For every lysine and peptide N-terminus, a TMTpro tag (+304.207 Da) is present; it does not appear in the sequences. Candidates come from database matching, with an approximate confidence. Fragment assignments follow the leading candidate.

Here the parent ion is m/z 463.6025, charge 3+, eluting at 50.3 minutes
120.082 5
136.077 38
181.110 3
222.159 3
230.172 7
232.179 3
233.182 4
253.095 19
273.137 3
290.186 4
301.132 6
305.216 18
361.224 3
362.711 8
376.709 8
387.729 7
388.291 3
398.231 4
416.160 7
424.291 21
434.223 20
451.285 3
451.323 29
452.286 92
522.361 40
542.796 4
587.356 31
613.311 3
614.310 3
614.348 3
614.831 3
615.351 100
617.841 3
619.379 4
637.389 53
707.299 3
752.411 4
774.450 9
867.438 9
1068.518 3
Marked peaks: intact tag 305.216 | y(5)²⁺ 398.231 | y(1) 451.323 | y(2) 522.361 | y(3)-H2O 619.379 | y(3) 637.389 | b(5) 752.411 | b(6) 867.438
Interpretation: TTSSADAK
Match probability: 0.90
Elemental formula: C46[13C]14H103N11[15N]4O21; Calculated monoisotopic mass: 1387.7804 Da; Explained intensity: 27%; Cleavages seen: 4 of 7; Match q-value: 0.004; From protein: Selenocysteine insertion sequence-binding protein 2 (Secisbp2, Q3U1C4); Position in protein: 330-337; Taxon: Mus musculus; Order taken from the database: T1-S3, S4-A5

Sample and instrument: The sample under study is from Mus musculus. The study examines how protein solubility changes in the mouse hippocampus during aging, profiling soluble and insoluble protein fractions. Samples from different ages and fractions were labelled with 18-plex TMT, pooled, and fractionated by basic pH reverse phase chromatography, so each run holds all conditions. Recorded for this sample: run type: fraction series; material: hippocampus; fraction: 10. enzyme=trypsin. The mass spectrometer used was Orbitrap Exploris 480, with HCD as the fragmentation method.